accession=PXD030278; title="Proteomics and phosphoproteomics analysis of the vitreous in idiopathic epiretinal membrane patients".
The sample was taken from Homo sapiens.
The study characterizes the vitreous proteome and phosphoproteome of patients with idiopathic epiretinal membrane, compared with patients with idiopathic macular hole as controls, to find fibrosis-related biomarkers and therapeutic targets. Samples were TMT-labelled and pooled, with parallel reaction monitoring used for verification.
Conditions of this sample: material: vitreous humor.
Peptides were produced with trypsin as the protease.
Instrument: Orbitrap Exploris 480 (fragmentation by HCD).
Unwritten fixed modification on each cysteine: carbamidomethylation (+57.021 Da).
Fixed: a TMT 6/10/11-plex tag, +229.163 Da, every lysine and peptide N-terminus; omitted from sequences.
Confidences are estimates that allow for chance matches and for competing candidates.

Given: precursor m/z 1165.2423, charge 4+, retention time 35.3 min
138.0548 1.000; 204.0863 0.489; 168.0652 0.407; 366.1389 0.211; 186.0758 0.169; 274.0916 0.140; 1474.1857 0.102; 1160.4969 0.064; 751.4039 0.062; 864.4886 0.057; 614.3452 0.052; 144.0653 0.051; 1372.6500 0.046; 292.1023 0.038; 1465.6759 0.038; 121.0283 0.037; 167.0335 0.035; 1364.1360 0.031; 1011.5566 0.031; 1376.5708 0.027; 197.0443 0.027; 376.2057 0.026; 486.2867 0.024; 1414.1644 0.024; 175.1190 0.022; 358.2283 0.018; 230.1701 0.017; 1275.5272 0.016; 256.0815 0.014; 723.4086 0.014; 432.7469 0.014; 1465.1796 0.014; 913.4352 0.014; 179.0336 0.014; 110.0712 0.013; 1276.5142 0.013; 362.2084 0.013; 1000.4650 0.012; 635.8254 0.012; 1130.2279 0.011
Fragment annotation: y1 +R (175.1190) | y7 (913.4352) | y8 +S (1000.4650) | y9 +C (1160.4969) | y10 +D (1275.5272) | y11 +T (1376.5708) | b1 +Q (358.2283) | b2 +Q (486.2867) | b3 +Q (614.3452) | b4 +H (751.4039) | b4++ (376.2057) | b5 +L (864.4886) | b5++ (432.7469) | b6 +F (1011.5566) | a4 (723.4086) | oxonium HexNAc fragment (138.0548) | oxonium HexNAc fragment (144.0653) | oxonium HexNAc-2H2O (168.0652) | oxonium HexNAc-H2O (186.0758) | oxonium HexNAc (204.0863) | oxonium NeuAc-H2O (274.0916) | oxonium NeuAc (292.1023) | oxonium HexHexNAc (366.1389) | Y0++ (1372.6500) | Y1++ (1474.1857) | imm(H) (110.0712) | cleaved tag (230.1701)
Potential peptides:
1. QQQHLFGSNVTDCSGNFCLFR + an N-glycan of composition HexNAc4Hex5NeuAc1 (+1913.677 Da) (site open) (0.90)